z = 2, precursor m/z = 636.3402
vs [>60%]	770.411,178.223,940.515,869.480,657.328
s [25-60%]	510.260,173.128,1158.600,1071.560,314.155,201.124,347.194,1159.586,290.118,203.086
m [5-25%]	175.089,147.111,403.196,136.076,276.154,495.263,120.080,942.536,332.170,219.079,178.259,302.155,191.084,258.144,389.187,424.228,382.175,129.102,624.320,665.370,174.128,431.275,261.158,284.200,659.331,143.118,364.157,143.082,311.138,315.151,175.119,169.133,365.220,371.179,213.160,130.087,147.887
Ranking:
* LSMAVLFYAEK, probability 0.99
Mods: none; Backbone bonds with an ion: 10 of 10; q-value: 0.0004; From protein: Uncharacterized protein (I4F81_004899, A0ACC3BX61); Location: 76-86; Neutral mass: 1270.666 Da
Fragment matches: 120.080 is imm(F); 129.102 is y1-18; 130.087 is y1-17; 136.076 is imm(Y); 147.111 is y1; 173.128 is a2; 175.089 is internal-MA-28; 191.084 is internal-SM-28; 201.124 is b2; 203.086 is internal-MA; 213.160 is internal-VL; 219.079 is internal-SM; 258.144 is y2-18; 261.158 is internal-LF; 276.154 is y2; 284.200 is internal-AVL; 290.118 is internal-SMA; 302.155 is internal-MAV; 311.138 is internal-FY; 314.155 is b3-18; 332.170 is b3; 347.194 is y3; 382.175 is internal-FYA; 389.187 is internal-SMAV; 403.196 is b4; 424.228 is internal-LFY; 495.263 is internal-LFYA; 510.260 is y4; 657.328 is y5; 770.411 is y6; 869.480 is y7; 940.515 is y8; 1071.560 is y9; 1158.600 is y10

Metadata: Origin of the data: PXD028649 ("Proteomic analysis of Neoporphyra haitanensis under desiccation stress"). The sample is from Pyropia haitanensis. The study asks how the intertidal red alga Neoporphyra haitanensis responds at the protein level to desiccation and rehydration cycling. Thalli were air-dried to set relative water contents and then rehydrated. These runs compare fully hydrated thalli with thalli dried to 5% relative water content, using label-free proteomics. Freeze-dried thalli lysed in SDT buffer, acetone-precipitated, trypsin-digested, desalted; peptides fractionated and analysed by nano-LC (Easy-nLC 1200, PepMap C18) MS/MS on an Orbitrap Fusion Lumos; label-free quantification. Experimental condition: material: thalli; treatment: desiccation to 5% relative water content. Cleaved with trypsin. Instrument: Orbitrap Fusion Lumos; fragmentation: HCD.